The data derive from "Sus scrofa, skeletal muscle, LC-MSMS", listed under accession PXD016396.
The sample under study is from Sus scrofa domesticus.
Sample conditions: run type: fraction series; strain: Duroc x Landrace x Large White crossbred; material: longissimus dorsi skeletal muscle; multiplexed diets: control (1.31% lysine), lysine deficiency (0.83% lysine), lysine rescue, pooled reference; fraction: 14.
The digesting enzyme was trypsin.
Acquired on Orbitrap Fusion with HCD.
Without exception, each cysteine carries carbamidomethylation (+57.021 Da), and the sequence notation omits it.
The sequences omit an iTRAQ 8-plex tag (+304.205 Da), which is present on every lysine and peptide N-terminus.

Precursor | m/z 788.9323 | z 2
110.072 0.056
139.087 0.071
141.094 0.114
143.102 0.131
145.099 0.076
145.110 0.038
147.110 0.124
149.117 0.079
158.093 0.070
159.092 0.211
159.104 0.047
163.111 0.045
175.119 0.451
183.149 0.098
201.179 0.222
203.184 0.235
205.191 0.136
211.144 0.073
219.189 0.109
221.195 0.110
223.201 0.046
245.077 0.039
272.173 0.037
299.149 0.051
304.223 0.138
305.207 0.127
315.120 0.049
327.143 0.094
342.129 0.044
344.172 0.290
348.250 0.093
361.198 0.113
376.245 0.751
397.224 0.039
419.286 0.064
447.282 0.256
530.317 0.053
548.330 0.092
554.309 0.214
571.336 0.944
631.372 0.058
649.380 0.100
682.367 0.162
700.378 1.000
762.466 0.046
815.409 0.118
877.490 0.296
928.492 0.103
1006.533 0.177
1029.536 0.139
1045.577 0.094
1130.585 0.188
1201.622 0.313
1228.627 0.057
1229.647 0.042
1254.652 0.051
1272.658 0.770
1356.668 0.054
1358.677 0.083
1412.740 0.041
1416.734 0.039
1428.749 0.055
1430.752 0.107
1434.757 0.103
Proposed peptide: AATTLDEPIWR
Confidence: confident
Modified residues: only the fixed ones
Chemical formula: C64[13C]7H113N18[15N]O21
Bond coverage: 9 of 10
Order not shown by the fragments: P8-I9
Matched peaks: 175.119 y1 | 361.198 y2 | 571.336 y4 | 700.378 y5 | 815.409 y6 | 928.492 y7 | 1029.536 y8 | 1130.585 y9 | 1201.622 y10 | 376.245 b1 | 447.282 b2 | 548.330 b3 | 649.380 b4 | 762.466 b5 | 877.490 b6 | 1006.533 b7 | 158.093 y1-NH3 | 344.172 y2-NH3 | 554.309 y4-NH3 | 682.367 y5-H2O | 530.317 b3-H2O | 631.372 b4-H2O | 348.250 a1 | 419.286 a2 | 183.149 int. PI-CO | 211.144 int. PI | 245.077 int. DE | 342.129 int. DEP | 397.224 int. PIW | 159.092 Imm-W